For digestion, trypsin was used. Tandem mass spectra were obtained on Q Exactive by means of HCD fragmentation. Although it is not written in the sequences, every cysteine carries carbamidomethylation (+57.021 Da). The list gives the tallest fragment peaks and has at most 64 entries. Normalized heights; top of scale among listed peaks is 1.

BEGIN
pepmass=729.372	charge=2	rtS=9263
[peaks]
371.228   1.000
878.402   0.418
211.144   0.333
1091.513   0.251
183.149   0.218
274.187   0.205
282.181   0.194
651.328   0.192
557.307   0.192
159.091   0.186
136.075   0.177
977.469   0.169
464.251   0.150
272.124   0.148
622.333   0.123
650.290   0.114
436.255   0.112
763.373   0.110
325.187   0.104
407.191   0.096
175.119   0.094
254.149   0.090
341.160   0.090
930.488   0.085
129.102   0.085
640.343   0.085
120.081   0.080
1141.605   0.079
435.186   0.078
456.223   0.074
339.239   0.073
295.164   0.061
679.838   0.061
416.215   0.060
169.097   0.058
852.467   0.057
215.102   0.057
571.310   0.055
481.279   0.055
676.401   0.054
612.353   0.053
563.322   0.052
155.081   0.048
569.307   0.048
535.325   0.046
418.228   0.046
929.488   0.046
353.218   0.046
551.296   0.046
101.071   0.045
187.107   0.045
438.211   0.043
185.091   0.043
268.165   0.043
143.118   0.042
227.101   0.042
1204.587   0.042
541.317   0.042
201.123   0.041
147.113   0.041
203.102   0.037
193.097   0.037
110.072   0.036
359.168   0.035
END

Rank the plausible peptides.
VGPLNVDITCDVR
Confidence: 99%

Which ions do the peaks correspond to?
| m/z | ion |
|---|---|
| 878.402 | y7 |
| 1091.513 | y9 |
| 274.187 | y2 |
| 651.328 | y11++ |
| 977.469 | y8 |
| 464.251 | b5-NH3 |
| 650.290 | y5 |
| 763.373 | y6 |
| 325.187 | int. PLN |
| 175.119 | y1 |
| 254.149 | b3 |
| 129.102 | a2 |
| 679.838 | y12++ |
| 481.279 | b5 |
| 563.322 | b6-NH3 |
| 268.165 | int. GPL |
| 1204.587 | y10 |

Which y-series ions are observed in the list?
y1, y2, y5, y6, y7, y8, y9, y10, y11 and y12.

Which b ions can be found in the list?
b3 and b5.

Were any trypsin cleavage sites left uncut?
None were missed.

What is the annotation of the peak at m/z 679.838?
The ion y12++ accounts for m/z 679.838: the last 12 residues (GPLNVDITCDVR), charge 2+.